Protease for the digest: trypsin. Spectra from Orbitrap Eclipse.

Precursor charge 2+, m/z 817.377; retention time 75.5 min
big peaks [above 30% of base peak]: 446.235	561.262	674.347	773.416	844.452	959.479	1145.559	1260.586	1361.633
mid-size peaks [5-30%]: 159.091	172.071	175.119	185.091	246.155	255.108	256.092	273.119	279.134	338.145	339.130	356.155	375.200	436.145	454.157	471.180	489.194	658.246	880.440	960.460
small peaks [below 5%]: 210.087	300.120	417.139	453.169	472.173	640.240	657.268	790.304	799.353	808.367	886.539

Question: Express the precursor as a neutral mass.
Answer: A neutral mass of 1632.739 Da follows from (m/z − 1.00728) × 2.

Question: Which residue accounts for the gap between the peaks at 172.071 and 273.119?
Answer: gap=101.048; residue=threonine (T); residue mass=101.048

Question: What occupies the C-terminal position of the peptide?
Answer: Arginine (R).

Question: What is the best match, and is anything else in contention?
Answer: NGTTDWDAVIDAEAR 0.99

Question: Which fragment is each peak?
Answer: 159.091: immonium W, 172.071: b2, 175.119: y1, 246.155: y2, 255.108: b3-H2O, 256.092: b3-NH3, 273.119: b3, 356.155: b4-H2O, 375.200: y3, 417.139: internal DWD, 446.235: y4, 471.180: b5-H2O, 489.194: b5, 561.262: y5, 657.268: b6-H2O, 658.246: b6-NH3, 674.347: y6, 773.416: y7, 790.304: b7, 808.367: parent-H2O 2+, 844.452: y8, 959.479: y9, 1145.559: y10, 1260.586: y11, 1361.633: y12